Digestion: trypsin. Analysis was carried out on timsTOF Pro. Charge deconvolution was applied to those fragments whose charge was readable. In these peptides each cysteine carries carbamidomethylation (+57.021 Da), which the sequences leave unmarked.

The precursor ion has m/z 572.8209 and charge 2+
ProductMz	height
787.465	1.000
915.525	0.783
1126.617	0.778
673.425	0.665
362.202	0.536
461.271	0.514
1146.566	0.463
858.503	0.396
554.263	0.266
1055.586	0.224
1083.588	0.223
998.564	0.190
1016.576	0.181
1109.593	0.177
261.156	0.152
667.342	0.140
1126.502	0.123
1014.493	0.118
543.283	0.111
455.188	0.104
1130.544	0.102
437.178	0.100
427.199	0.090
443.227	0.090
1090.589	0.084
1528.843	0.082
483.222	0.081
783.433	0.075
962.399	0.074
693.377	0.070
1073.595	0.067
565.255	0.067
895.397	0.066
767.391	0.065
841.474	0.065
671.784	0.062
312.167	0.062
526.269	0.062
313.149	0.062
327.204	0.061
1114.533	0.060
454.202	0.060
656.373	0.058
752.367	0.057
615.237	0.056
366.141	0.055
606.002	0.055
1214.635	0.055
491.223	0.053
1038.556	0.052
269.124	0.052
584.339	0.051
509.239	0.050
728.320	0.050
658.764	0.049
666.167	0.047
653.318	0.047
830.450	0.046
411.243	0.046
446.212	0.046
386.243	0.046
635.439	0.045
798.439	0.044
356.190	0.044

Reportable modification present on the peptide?
Nope.

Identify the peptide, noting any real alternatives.
* AGTGANVIVTGGK (prob. 99%)

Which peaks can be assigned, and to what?
y3 at 261.16, b4-H2O at 269.12, int NVI at 327.20, y4 at 362.20, b6-H2O at 454.20, b6-NH3 at 455.19, y5 at 461.27, b8-NH3 at 667.34, y7 at 673.43, b9 at 783.43, y8 at 787.47, y9-NH3 at 841.47, y9 at 858.50, y10 at 915.53, y11-H2O at 998.56, y11 at 1016.58, y12-H2O at 1055.59, y12 at 1073.60

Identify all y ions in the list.
y3, y4, y5, y7, y8, y9, y10, y11 and y12.

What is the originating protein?
T-complex protein 1 subunit theta (Cct8, P42932), residues 284 to 296 (shared; other genes: 1).

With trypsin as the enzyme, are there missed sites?
There are none.